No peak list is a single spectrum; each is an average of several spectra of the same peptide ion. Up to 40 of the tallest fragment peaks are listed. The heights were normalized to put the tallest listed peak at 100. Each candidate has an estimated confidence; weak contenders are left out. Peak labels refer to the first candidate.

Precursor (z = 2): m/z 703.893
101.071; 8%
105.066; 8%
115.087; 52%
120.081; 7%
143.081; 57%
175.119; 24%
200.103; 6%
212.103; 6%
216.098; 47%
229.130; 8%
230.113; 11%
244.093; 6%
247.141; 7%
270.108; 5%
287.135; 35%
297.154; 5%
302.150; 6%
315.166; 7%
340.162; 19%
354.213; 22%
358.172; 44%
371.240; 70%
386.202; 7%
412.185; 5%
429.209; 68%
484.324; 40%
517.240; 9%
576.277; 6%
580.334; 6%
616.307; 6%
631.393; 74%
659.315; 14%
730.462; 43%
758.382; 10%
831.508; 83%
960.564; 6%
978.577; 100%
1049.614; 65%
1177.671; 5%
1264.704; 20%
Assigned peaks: 175.119 y1 | 371.240 y3 | 484.324 y4 | 631.393 y5 | 730.462 y6 | 831.508 y7 | 978.577 y8 | 1049.614 y9 | 1177.671 y10 | 1264.704 y11 | 143.081 b1 | 230.113 b2 | 358.172 b3 | 429.209 b4 | 576.277 b5 | 354.213 y3-NH3 | 960.564 y8-H2O | 580.334 y10-H2O(2+) | 212.103 b2-H2O | 340.162 b3-H2O | 412.185 b4-NH3 | 659.315 b6-H2O | 758.382 b7-H2O | 115.087 a1 | 200.103 int(QA) | 216.098 int(SQ) | 247.141 int(VF) | 287.135 int(SQA) | 101.071 immonium Q | 120.081 immonium F
Best match: (+43.01)-VSQAFTVFLPVR, confident
Modified residues: carbamylation on the N-terminus
Matched intensity: 93%
Order not shown by the fragments: P10-V11

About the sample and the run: Sample species: Escherichia coli. Peptide fragmentation: HCD.